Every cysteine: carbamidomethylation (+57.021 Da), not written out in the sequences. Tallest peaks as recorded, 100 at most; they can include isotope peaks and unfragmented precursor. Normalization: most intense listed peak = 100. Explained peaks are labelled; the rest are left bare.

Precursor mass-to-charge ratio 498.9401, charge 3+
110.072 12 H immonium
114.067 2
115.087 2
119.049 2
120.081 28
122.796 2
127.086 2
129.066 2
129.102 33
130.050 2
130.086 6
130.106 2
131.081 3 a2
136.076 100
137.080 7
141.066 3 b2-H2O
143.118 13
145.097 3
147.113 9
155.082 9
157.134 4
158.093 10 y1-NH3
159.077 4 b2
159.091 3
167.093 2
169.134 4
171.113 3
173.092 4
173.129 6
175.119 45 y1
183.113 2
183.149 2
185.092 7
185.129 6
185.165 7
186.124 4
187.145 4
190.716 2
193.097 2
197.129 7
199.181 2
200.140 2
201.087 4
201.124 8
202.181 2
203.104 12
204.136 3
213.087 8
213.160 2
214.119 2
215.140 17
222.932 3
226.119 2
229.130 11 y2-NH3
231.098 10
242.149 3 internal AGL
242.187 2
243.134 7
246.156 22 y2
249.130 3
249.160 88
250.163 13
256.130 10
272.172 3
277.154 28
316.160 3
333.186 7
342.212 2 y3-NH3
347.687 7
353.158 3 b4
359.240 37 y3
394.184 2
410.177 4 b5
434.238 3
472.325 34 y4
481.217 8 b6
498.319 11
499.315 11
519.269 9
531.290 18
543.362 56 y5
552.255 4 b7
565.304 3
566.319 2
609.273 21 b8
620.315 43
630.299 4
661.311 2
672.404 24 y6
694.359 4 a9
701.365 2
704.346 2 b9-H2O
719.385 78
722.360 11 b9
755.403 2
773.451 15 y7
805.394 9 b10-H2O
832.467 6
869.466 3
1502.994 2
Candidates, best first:
* ASGHGAAGLTEALLAR (0.99)
Bonds covered: 13 of 15; Protein match: 5-aminolevulinate synthase (BJF96_g4584, A0A2J8ER87); Position in protein: 614-629; Neutral mass: 1493.798 Da

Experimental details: Derived from Verticillium dahliae JR2. Conditions of this sample: strain: JR2; material: mycelium; medium: potato dextrose medium; time: 5 days growth; extract: GFP-Trap pull-down eluate. The digest was prepared with trypsin. Which instrument? Q Exactive HF. Where isotope peaks gave a fragment's charge, it was converted to its singly charged m/z.